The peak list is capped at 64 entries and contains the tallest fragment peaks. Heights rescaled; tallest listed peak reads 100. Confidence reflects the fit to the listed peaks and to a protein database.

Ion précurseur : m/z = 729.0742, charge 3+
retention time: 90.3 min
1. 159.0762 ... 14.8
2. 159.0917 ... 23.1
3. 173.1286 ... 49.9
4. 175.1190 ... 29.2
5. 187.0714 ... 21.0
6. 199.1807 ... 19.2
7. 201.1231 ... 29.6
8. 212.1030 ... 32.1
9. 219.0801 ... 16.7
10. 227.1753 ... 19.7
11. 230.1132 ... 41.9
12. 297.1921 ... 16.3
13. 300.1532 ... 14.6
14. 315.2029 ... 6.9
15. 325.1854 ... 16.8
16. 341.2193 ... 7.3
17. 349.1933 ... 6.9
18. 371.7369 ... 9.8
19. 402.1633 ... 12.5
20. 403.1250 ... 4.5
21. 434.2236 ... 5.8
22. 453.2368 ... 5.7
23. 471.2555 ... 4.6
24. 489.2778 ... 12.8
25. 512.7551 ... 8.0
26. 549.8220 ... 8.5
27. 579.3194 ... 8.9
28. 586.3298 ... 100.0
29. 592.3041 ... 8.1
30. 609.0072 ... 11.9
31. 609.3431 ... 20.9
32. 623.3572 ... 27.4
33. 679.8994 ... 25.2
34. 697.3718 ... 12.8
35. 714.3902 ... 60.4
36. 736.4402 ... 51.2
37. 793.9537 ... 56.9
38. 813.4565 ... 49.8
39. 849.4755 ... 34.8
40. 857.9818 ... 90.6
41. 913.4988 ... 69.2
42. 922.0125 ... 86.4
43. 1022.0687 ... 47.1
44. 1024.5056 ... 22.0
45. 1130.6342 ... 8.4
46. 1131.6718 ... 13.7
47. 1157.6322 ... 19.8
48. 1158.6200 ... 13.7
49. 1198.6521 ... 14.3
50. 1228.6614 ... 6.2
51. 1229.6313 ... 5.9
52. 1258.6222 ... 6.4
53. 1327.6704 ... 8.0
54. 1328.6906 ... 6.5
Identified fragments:
175.1190,y1 +R
371.7369,y6^2+
549.8220,y9^2+ +LQD
623.3572,y10^2+ +F
679.8994,y11^2+ +L
736.4402,y12^2+ +L
793.9537,y13^2+ +D
857.9818,y14^2+ +Q
922.0125,y15^2+ +Q
1022.0687,y17^2+ +SL
230.1132,b3 +AAS
471.2555,b5 +LQ
849.4755,y14-NH3^2+
913.4988,y15-NH3^2+
212.1030,b3-H2O
325.1854,b4-H2O
159.0762,internal AS
173.1286,internal SL-CO
199.1807,internal LL-CO
201.1231,internal SL
227.1753,internal LL
Likeliest peptide: AASLQQDLLFLQDQLGLRR
How sure: 0.99
Modified residues: none | Organism: Mus musculus | Residues the ladder does not order: L11-D13, Q14-R18

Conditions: The biological source of the sample is Mus musculus. Sample conditions: material: nuclear extract; extract: GFP-trap immunoprecipitate. The protease used was trypsin. MS/MS on Q Exactive HF-X, fragmentation by HCD.